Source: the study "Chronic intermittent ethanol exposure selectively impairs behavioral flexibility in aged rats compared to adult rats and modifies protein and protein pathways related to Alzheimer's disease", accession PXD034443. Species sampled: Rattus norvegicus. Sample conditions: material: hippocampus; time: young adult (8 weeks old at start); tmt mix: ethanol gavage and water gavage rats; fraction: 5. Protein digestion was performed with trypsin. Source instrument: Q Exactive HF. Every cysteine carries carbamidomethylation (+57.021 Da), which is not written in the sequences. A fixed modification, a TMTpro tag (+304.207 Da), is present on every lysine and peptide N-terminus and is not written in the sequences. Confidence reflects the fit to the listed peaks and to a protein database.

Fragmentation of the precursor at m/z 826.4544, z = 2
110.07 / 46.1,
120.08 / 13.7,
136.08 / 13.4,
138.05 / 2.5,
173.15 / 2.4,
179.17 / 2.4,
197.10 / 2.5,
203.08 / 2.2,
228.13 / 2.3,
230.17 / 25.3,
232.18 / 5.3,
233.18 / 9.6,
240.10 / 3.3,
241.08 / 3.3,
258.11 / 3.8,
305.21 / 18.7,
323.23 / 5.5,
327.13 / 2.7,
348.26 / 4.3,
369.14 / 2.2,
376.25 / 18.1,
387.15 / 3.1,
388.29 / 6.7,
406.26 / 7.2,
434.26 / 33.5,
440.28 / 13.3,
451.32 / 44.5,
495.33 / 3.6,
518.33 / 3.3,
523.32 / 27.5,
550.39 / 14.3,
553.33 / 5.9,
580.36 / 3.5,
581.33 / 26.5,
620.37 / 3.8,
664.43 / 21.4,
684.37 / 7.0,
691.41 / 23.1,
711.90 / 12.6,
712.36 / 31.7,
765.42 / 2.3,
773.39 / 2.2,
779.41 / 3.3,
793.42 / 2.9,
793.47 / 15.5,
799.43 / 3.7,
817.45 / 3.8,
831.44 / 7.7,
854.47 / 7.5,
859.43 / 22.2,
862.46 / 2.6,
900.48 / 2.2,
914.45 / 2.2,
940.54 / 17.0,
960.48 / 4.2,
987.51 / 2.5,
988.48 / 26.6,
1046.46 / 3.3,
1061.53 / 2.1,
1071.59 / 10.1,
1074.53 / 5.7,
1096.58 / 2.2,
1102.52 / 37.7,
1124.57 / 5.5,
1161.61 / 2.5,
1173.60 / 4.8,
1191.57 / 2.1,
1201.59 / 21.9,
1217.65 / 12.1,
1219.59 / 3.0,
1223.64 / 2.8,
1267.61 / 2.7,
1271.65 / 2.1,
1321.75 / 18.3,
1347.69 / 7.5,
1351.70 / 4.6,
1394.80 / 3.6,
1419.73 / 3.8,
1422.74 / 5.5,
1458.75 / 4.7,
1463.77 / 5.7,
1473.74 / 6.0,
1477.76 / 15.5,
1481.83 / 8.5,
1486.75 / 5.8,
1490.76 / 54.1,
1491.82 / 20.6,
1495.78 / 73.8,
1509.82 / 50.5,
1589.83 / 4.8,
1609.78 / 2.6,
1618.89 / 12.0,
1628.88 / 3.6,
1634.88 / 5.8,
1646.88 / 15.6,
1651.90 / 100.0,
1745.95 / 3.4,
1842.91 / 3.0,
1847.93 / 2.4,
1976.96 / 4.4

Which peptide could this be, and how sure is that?
EFMFENVK [confident]

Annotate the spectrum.
120.08 = imm(F) | 305.21 = tag ion | 406.26 = a1 | 434.26 = b1 | 451.32 = y1 | 550.39 = y2 | 553.33 = a2 | 581.33 = b2 | 664.43 = y3 | 684.37 = a3 | 712.36 = b3 | 793.47 = y4 | 817.45 = precursor-H2O 2+ | 831.44 = a4 | 859.43 = b4 | 940.54 = y5 | 960.48 = a5 | 988.48 = b5 | 1071.59 = y6 | 1074.53 = a6 | 1102.52 = b6 | 1173.60 = a7 | 1201.59 = b7 | 1651.90 = precursor

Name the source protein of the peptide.
Inositol polyphosphate 5-phosphatase OCRL (Ocrl, D3ZGS3), residues 572 to 579.